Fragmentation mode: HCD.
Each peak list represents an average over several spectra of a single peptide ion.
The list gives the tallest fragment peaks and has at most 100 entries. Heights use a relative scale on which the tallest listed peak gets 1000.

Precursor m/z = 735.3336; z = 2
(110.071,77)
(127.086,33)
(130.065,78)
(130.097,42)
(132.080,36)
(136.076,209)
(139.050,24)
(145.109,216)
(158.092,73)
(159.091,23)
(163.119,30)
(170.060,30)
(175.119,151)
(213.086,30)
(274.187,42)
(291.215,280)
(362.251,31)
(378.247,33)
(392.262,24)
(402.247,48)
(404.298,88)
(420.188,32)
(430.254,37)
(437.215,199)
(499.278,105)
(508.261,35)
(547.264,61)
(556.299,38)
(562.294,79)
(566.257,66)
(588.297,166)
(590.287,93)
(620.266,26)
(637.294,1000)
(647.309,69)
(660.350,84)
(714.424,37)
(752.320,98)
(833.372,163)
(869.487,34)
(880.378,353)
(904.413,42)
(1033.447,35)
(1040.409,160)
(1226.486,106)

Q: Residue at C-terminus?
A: Arginine, symbol R.

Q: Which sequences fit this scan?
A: (+144.10)-VWC(+57.02)GADAEFDR
Posterior probability: 0.99
Competing matches: none found

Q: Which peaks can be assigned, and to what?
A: 175.119: y1, 437.215: y3, 566.257: y4, 637.294: y5, 752.320: y6, 880.378: y8, 1040.409: y9, 1226.486: y10, 430.254: b2, 590.287: b3, 647.309: b4, 833.372: b6, 904.413: b7, 1033.447: b8, 158.092: y1-NH3, 420.188: y3-NH3, 620.266: y5-NH3, 562.294: a3, 159.091: imm W, 145.109: intact tag

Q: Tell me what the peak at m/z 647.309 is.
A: The ion b4 gives the peak at m/z 647.309; it corresponds to the first 4 residues (VWCG), charge 1+.

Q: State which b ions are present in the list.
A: b2, b3, b4, b6, b7 and b8.

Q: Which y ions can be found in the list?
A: y1, y3, y4, y5, y6, y8, y9 and y10.